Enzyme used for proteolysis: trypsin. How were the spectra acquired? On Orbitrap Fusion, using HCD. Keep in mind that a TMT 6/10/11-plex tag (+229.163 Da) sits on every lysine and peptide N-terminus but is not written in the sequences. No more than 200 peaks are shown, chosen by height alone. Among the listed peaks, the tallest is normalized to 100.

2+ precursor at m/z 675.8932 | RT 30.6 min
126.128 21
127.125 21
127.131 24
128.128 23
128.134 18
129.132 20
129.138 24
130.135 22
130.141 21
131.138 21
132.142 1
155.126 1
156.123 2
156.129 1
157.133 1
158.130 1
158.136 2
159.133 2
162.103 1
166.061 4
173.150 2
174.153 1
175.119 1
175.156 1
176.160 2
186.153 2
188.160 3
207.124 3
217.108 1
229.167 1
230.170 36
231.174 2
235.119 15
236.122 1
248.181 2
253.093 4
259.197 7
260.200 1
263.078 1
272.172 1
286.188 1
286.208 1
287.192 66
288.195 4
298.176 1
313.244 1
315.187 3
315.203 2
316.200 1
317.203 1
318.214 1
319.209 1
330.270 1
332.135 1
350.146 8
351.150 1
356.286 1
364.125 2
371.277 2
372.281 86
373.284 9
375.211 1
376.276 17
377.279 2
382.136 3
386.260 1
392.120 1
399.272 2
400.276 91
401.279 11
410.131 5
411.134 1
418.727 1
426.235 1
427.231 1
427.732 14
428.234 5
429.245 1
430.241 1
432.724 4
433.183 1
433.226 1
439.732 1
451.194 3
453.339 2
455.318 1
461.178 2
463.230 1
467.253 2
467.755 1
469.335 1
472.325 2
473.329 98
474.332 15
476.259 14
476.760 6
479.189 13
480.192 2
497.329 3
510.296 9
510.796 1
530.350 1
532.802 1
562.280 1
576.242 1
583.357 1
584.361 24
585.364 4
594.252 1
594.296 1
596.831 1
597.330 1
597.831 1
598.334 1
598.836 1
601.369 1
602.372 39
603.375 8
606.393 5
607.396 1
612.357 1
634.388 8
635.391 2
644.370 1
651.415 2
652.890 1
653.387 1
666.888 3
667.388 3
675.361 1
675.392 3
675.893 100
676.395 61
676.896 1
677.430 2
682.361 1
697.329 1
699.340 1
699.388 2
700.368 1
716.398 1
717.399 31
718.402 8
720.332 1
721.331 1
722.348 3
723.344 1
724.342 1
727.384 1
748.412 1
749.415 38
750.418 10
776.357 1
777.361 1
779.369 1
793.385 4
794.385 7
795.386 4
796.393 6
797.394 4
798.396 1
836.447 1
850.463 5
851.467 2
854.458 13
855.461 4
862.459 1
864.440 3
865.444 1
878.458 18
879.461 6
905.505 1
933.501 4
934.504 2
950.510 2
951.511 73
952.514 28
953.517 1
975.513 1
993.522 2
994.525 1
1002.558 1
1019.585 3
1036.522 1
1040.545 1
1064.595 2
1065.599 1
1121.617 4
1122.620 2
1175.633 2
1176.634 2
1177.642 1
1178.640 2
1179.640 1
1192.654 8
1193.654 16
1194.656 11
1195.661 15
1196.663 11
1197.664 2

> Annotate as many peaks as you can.
376.28 [y_1+], 473.33 [y_2+], 602.37 [y_3+], 717.40 [y_4+], 854.46 [y_5+], 427.73 [y_5++], 951.51 [y_6+], 476.26 [y_6++], 1064.60 [y_7+], 532.80 [y_7++], 287.19 [b_1+], 400.28 [b_2+], 497.33 [b_3+], 634.39 [b_4+], 749.42 [b_5+], 375.21 [b_5++], 878.46 [b_6+], 439.73 [b_6++], 975.51 [b_7+], 455.32 [y_2-H2O+], 584.36 [y_3-H2O+], 699.39 [y_4-H2O+], 700.37 [y_4-NH3+], 836.45 [y_5-H2O+], 418.73 [y_5-H2O++], 933.50 [y_6-H2O+], 467.25 [y_6-H2O++], 259.20 [a_1+], 372.28 [a_2+], 469.34 [a_3+], 606.39 [a_4+], 850.46 [a_6+], 666.89 [prec-H2O++], 675.89 [prec++], 207.12 [internal PH-CO], 235.12 [internal PH], 253.09 [internal HD], 350.15 [internal PHD], 364.13 [internal HDE-H2O], 382.14 [internal HDE], 463.23 [internal IPHD], 479.19 [internal PHDE], 576.24 [internal PHDEP], 230.17 [tag ion], 126.13 [tag reporter], 127.13 [tag reporter], 127.13 [tag reporter], 128.13 [tag reporter], 128.13 [tag reporter], 129.13 [tag reporter], 129.14 [tag reporter], 130.14 [tag reporter], 130.14 [tag reporter], 131.14 [tag reporter], 132.14 [tag reporter isotope], 231.17 [tag ion isotope], 236.12 [internal PH isotope], 260.20 [a_1+ isotope], 288.20 [b_1+ isotope], 351.15 [internal PHD isotope], 373.28 [a_2+ isotope], 377.28 [y_1+ isotope], 401.28 [b_2+ isotope], 428.23 [y_5++ isotope], 467.76 [y_6-H2O++ isotope], 474.33 [y_2+ isotope], 476.76 [y_6++ isotope], 480.19 [internal PHDE isotope], 585.36 [y_3-H2O+ isotope], 603.38 [y_3+ isotope], 607.40 [a_4+ isotope], 635.39 [b_4+ isotope], 667.39 [prec-H2O++ isotope], 676.40 [prec++ isotope], 676.90 [prec++ 2nd isotope], 718.40 [y_4+ isotope], 750.42 [b_5+ isotope], 851.47 [a_6+ isotope], 855.46 [y_5+ isotope], 879.46 [b_6+ isotope], 934.50 [y_6-H2O+ isotope], 952.51 [y_6+ isotope], 953.52 [y_6+ 2nd isotope], 1065.60 [y_7+ isotope]

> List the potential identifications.
GIPHDEPK
Estimated probability: 99%
Close rivals: -

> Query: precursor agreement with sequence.
Error in ppm: +0.7 (calculated m/z 675.8927).

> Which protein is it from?
Probable cytochrome P450 6a20 (Cyp6a20, Q9V773), residues 30 to 37.